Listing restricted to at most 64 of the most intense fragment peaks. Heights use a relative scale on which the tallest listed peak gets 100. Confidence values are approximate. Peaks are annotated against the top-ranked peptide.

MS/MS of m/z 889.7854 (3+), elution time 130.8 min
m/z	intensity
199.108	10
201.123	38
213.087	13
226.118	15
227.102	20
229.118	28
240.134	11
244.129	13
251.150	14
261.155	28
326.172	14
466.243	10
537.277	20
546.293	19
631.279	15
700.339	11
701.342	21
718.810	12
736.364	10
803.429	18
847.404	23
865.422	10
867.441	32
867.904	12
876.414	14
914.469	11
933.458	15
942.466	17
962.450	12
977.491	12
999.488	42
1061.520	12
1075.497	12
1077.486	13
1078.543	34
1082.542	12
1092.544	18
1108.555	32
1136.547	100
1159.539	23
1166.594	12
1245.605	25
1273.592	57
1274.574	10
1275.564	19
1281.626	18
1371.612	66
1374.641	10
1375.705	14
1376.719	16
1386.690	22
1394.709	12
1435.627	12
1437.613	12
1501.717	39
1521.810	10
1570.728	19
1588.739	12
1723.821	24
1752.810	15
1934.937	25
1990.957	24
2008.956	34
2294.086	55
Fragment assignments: y2 = 261.16 | y5 = 546.29 | y8 = 803.43 | y11 = 1166.59 | y12 = 1281.63 | y13 = 1394.71 | b5 = 631.28 | b8 = 942.47 | b9 = 999.49 | b10 = 1136.55 | b11 = 1273.59 | b12 = 1386.69 | b13 = 1501.72 | b14 = 1588.74 | b15(2+) = 876.41 | b18 = 2008.96 | b19(2+) = 1061.52 | b21 = 2294.09 | y2-NH3 = 244.13 | y13-H2O = 1376.72 | b14-H2O = 1570.73 | b15-NH3(2+) = 867.90 | b17-NH3 = 1934.94 | b18-H2O = 1990.96 | a8 = 914.47 | a10 = 1108.56 | a11 = 1245.61 | int TP = 199.11 | int LS = 201.12 | int PD = 213.09 | int HL = 251.15
Sequences that fit:
  FPDRDTPLGHHLDSYLSGIGDINK, fairly high, 90%
Chemical formula: C118H179N33O38
Calculated monoisotopic mass: 2666.3089 Da
Precursor error: +9.5 ppm
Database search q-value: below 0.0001
Protein: dTMP kinase (G4VDI4)
Species: Schistosoma mansoni
Residues the ladder does not order: F1-D5, T6-L8, S17-G18, G20-D21, N23-K24
Another precursor seems to contribute: DLIPDM[Oxidation]NNFYAQYR (2+, m/z 888.41): b2 = 229.12 | y3 = 466.24 | y4 = 537.28 | y5 = 700.34 | y6 = 847.40 | y8 = 1075.50

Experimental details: Organism of origin: Schistosoma mansoni. Cleaved with trypsin.